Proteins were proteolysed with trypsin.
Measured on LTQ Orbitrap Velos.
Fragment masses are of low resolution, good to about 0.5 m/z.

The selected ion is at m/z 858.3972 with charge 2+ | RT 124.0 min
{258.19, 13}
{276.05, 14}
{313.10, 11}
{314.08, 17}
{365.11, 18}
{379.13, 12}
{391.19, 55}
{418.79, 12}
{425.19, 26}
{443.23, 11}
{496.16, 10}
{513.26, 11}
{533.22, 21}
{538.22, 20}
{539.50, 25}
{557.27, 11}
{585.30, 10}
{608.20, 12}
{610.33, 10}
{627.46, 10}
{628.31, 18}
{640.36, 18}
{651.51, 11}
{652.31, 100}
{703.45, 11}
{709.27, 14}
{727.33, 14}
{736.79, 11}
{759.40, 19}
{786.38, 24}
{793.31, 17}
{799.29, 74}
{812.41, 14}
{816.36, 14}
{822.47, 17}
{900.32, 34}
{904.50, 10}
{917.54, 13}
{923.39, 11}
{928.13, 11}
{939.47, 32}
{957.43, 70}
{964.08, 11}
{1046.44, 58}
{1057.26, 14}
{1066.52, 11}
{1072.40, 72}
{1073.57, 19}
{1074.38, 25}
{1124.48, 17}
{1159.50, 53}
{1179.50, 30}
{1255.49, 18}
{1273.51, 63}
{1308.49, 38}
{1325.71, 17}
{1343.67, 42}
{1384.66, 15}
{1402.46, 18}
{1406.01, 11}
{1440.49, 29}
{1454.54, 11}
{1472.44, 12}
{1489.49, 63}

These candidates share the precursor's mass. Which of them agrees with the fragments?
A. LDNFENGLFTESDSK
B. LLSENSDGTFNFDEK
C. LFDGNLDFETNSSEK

B, that is, LLSENSDGTFNFDEK.

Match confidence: 99%
Matched peaks: 652.31 = y5+ | 799.29 = y6+ | 1072.40 = y9+ | 957.43 = y8+ | 1273.51 = y11+ | 1489.49 = y13+ | 1046.44 = b10-H2O+ | 391.19 = y3+ | 1159.50 = y10+ | 900.32 = y7+ | 1440.49 = b13+ | 425.19 = b4-H2O+ | 538.22 = y4+ | 759.40 = b7+ | 1073.57 = y9+ isotope | 1402.46 = y12+ | 1255.49 = y11-H2O+ | 1325.71 = b12+ | 314.08 = b3+ | 816.36 = b8+ | 276.05 = y2+ | 258.19 = y2-H2O+ | 917.54 = b9+ | 557.27 = b5+ | 443.23 = b4+